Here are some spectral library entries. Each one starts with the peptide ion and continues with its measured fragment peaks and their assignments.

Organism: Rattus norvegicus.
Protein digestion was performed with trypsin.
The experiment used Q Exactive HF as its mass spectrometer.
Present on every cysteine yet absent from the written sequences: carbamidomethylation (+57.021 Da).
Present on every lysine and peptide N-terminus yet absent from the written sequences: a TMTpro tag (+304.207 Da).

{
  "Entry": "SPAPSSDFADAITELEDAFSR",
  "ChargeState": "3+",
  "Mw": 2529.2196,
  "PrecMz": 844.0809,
  "peakList": [[120.0807,338,"imm(F)"],[175.1189,57,"y1"],[185.0920,26,"int. PS"],[215.1389,17,"int. IT"],[219.1127,19,"int. FA"],[231.0974,27,"int. TE"],[235.1077,27,"int. FS"],[245.1243,21,"y2-NH3"],[254.1140,20],[262.1509,58,"y2"],[263.1026,22,"int. DF"],[334.1398,65,"int. DFA"],[350.1306,24],[369.1404,88],[387.1510,237,"int. PSSD"],[392.1923,18,"y3-NH3"],[392.2464,168,"b1"],[409.2194,51,"y3"],[449.1665,18,"int. DFAD"],[480.2564,200,"y4"],[506.2244,30],[532.3415,86,"a3"],[534.2197,34,"int. PSSDF"],[536.1979,20],[559.3338,35],[560.3361,999,"b3"],[595.2834,117,"y5"],[605.2564,40,"int. PSSDFA"],[657.3885,34,"b4"],[702.2714,33],[706.3127,17,"y6-H2O"],[716.4270,19,"a5"],[720.2835,166],[724.3260,150,"y6"],[726.4107,29,"b5-H2O"],[744.4211,135,"b5"],[791.3199,51],[813.4424,46,"b6-H2O"],[831.4531,66,"b6"],[837.4096,230,"y7"],[888.3726,28],[928.4688,72,"b7-H2O"],[946.4798,523,"b7"],[948.4334,30,"y8-H2O"],[966.4525,187,"y8"],[1023.4736,34],[1049.4886,36,"y9-H2O"],[1065.5519,23,"a8"],[1067.5004,657,"y9"],[1075.5364,17,"b8-H2O"],[1093.5485,121,"b8"],[1164.5856,93,"b9"],[1180.5844,230,"y10"],[1233.6093,21,"y11-H2O"],[1251.6217,111,"y11"],[1261.6021,31,"b10-H2O"],[1279.6125,87,"b10"],[1350.6493,126,"b11"],[1366.6487,150,"y12"],[1437.6853,78,"y13"],[1564.7808,19,"b13"],[1999.0720,19],[2369.3154,21],[2529.4480,49]]
}
Match probability: 99%